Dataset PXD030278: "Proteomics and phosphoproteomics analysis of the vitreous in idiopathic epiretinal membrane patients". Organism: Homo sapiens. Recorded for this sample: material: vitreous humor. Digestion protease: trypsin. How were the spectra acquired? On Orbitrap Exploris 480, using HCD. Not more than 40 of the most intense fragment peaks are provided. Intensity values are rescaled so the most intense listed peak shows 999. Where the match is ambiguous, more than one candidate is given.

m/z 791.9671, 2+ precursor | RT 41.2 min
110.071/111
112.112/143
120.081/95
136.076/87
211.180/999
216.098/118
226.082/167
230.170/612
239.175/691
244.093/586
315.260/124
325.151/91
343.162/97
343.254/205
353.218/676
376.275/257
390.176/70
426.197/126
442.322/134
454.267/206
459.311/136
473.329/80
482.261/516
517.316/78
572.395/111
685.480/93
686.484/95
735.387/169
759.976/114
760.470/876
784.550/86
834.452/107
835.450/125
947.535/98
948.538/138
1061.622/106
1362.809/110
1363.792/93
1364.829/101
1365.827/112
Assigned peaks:
376.275 → y1
343.254 → b1
517.316 → b3
735.387 → b4
834.452 → b5
947.535 → b6
459.311 → y2-CH4SO
572.395 → y3-CH4SO
685.480 → y4-CH4SO
784.550 → y5-CH4SO
315.260 → a1
230.170 → whole tag
Interpretation: (+229.16)-LSSW(+31.99)VLLM(+15.99)K(+229.16)
Confidence: 0.40
Close rivals: none
Neutral mass: 1581.920 Da